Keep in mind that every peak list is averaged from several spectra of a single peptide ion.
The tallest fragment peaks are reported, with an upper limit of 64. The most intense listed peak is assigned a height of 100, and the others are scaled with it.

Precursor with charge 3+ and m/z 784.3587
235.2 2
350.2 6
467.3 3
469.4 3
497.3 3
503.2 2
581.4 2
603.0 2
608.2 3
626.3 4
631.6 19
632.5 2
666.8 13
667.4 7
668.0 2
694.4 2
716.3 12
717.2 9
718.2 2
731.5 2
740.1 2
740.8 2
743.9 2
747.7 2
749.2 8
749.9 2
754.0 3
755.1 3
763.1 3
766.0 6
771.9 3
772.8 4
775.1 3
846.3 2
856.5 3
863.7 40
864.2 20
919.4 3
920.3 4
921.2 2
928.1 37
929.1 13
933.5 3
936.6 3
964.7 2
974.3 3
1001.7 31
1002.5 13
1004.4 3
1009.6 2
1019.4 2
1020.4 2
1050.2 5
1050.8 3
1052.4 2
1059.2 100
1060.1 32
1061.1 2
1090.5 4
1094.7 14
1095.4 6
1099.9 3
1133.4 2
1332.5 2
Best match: YADFEFFVAGAEASEHIYER
Assignment confidence: very high
Other candidates: nothing close
Modifications: none
Chemical formula: C109H147N25O34
Bond coverage: 12 of 19
Protein match: Pre-mRNA-processing factor 39 (prp39, O74970)
Species: Schizosaccharomyces pombe
Residues whose order the peaks leave open: S14-R20
Peak labels:
m/z 235.2: b_2
m/z 350.2: b_3
m/z 497.3: b_4
m/z 603.0: y_10(2+)
m/z 608.2: b_5-H2O
m/z 626.3: b_5
m/z 631.6: y_11(2+)
m/z 666.8: y_12(2+)
m/z 716.3: y_13(2+)
m/z 863.7: y_15(2+)
m/z 920.3: b_7
m/z 921.2: b_7 isotope
m/z 928.1: y_16(2+)
m/z 933.5: y_7
m/z 1001.7: y_17(2+)
m/z 1004.4: y_8
m/z 1019.4: b_8
m/z 1059.2: y_18(2+)
m/z 1090.5: b_9
m/z 1094.7: y_19(2+)
m/z 1133.4: y_9
m/z 1332.5: y_12

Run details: The sample was taken from Schizosaccharomyces pombe. These are CID spectra. Fragment masses are of low resolution, good to about 0.5 m/z.